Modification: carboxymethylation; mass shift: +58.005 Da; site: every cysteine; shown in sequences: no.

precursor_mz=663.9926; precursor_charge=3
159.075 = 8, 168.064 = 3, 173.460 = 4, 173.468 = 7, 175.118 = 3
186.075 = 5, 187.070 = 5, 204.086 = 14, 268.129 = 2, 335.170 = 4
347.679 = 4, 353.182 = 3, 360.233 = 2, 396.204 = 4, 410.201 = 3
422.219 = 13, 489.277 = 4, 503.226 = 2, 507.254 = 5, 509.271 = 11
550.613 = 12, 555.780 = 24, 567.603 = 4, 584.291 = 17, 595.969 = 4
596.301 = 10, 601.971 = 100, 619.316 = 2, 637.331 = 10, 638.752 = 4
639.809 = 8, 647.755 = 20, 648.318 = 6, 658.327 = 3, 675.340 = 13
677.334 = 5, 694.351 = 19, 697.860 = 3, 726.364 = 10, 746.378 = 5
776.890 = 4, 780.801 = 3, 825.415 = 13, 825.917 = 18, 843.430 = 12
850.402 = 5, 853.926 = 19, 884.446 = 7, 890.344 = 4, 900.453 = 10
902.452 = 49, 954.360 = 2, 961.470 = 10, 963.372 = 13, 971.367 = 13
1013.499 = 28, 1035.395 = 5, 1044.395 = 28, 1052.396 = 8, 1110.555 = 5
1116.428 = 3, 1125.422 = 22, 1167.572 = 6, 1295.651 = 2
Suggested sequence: GEPGPTGVQGPP(+15.99)GPAGEEGKR, probability 90%
Monoisotopic mass: 1988.9552 Da; Mass error: +0.4 ppm; Bond coverage: 17 of 20; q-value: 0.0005; Measured neutral mass: 1988.956 Da; Stretches of unproven order: G1-E2, G16-E17, G19-K20
Interpreted peaks:
159.075 = 8 [a2], 168.064 = 3 [?], 173.460 = 4 [?], 173.468 = 7 [?], 175.118 = 3 [y1]
186.075 = 5 [?], 187.070 = 5 [b2], 204.086 = 14 [?], 268.129 = 2 [int GPP(+15.99)], 335.170 = 4 [?]
347.679 = 4 [?], 353.182 = 3 [int PGPT], 360.233 = 2 [y3], 396.204 = 4 [?], 410.201 = 3 [int PGPTG]
422.219 = 13 [y8^2+], 489.277 = 4 [y4], 503.226 = 2 [?], 507.254 = 5 [y10^2+], 509.271 = 11 [int PGPTGV]
550.613 = 12 [?], 555.780 = 24 [y11^2+], 567.603 = 4 [?], 584.291 = 17 [y12^2+], 595.969 = 4 [?]
596.301 = 10 [?], 601.971 = 100 [y19^3+], 619.316 = 2 [?], 637.331 = 10 [?], 638.752 = 4 [?]
639.809 = 8 [y13-NH3^2+], 647.755 = 20 [?], 648.318 = 6 [y13^2+], 658.327 = 3 [?], 675.340 = 13 [y6]
677.334 = 5 [?], 694.351 = 19 [?], 697.860 = 3 [y14^2+], 726.364 = 10 [y15^2+], 746.378 = 5 [y7]
776.890 = 4 [y16^2+], 780.801 = 3 [?], 825.415 = 13 [y17^2+], 825.917 = 18 [y17^2+ 13C], 843.430 = 12 [y8]
850.402 = 5 [?], 853.926 = 19 [y18^2+], 884.446 = 7 [?], 890.344 = 4 [?], 900.453 = 10 [y9]
902.452 = 49 [y19^2+], 954.360 = 2 [?], 961.470 = 10 [?], 963.372 = 13 [?], 971.367 = 13 [?]
1013.499 = 28 [y10], 1035.395 = 5 [?], 1044.395 = 28 [?], 1052.396 = 8 [?], 1110.555 = 5 [y11]
1116.428 = 3 [?], 1125.422 = 22 [?], 1167.572 = 6 [y12], 1295.651 = 2 [?]

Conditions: Species of origin: Sus scrofa. Experimental condition: material: vocal fold; treatment: native (not decellularized). The proteins underwent trypsin digestion. Data acquired on Orbitrap Fusion.